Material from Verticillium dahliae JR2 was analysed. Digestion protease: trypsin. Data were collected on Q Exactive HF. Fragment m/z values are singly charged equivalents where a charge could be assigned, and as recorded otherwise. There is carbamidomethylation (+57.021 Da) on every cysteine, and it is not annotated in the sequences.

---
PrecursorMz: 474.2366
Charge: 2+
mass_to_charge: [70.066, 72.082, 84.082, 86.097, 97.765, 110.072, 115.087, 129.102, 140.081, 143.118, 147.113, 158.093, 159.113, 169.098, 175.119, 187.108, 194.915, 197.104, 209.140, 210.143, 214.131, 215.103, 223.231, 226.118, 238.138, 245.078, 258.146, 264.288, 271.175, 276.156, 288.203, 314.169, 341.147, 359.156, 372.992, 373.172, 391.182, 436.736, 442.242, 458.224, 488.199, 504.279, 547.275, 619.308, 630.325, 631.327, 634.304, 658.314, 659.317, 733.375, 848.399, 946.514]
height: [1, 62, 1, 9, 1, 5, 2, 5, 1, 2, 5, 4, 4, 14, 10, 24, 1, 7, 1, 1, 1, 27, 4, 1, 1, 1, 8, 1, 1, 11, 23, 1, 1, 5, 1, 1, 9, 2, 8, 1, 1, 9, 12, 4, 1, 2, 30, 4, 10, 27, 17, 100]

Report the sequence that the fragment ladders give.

With m/z 474.2366 and charge 2+, the precursor has a neutral mass of 946.459 Da.

Start at 19.018 (water plus a proton) and follow the y series from the C-terminus:
y1 147.113: +128.095 = K
y2 276.156: +129.043 = E
y3 391.182: +115.026 = D
y 547.275: +156.093 = a gap (could be R, or G + V, in either order)
y 634.304: +87.029 = S
y 733.375: +99.071 = V
y 848.399: +115.024 = D
From the last y ion up to MH+: 99.07 = V

b series, N-terminal end first, starting from the mass of a proton (1.007):
b2 215.103: +214.096 = a gap (could be D + V, in either order)
b3 314.169: +99.066 = V
b5 458.224: +144.055 = a gap (could be G + S, in either order)

b 458.224 plus y 547.275 differs from the neutral mass plus two protons by 57.03 = G
b 458.224 plus y 391.182 differs from the neutral mass plus two protons by 99.07 = V

The spectrum is assigned to VDVSGVDEK, calculated mass 946.461 Da.

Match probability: 99%
Assigned peaks: 72.082 [Imm-V]; 84.082 [Imm-K-NH3]; 129.102 [y1-H2O]; 147.113 [y1]; 187.108 [a2]; 215.103 [b2]; 245.078 [internal DE]; 258.146 [y2-H2O]; 276.156 [y2]; 314.169 [b3]; 359.156 [internal DVSG]; 373.172 [y3-H2O]; 391.182 [y3]; 458.224 [b5]; 547.275 [y5]; 634.304 [y6]; 733.375 [y7]; 848.399 [y8]